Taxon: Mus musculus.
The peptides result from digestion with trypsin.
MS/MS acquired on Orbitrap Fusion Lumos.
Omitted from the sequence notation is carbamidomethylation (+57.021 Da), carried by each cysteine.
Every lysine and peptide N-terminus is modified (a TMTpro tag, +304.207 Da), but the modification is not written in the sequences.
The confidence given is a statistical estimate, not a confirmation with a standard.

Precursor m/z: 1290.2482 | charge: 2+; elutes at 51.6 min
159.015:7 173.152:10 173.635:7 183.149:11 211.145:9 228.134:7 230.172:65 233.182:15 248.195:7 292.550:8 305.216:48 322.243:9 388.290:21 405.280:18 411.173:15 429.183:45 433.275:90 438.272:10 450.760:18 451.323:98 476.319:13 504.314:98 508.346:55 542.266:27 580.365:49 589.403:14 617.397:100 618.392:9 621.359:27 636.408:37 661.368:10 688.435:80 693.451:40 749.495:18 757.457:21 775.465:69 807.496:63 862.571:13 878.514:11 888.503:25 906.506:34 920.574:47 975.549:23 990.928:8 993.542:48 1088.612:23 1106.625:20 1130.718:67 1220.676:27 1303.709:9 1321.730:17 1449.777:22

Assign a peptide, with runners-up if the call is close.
{"QALASMSLNTQPILNLEK": "99%"}

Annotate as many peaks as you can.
{"617.40": "b3", "451.32": "y1", "504.31": "b2", "433.28": "b1", "688.44": "b4", "775.47": "b5", "1130.72": "y7", "807.50": "y4", "580.37": "y2", "993.54": "b7", "305.22": "cleaved tag", "920.57": "y5", "693.45": "y3", "906.51": "b6", "1220.68": "b9", "888.50": "b6-H2O", "1088.61": "b8-H2O", "1449.78": "b11", "757.46": "b5-H2O", "1106.63": "b8", "405.28": "a1", "1321.73": "b10", "589.40": "a3", "476.32": "a2", "878.51": "a6", "183.15": "internal PI-CO", "438.27": "internal PILN", "211.15": "internal PI", "1303.71": "b10-H2O", "228.13": "internal LN"}

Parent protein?
MAP kinase-activating death domain protein (Madd, Q80U28), residues 429 to 446.

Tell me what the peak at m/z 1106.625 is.
The annotation at m/z 1106.625 is b8, which stands for the first 8 residues (QALASMSL), charge 1+.

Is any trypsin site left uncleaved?
None present.

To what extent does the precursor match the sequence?
The m/z calculates to 1290.2398, so the error is +6.5 ppm.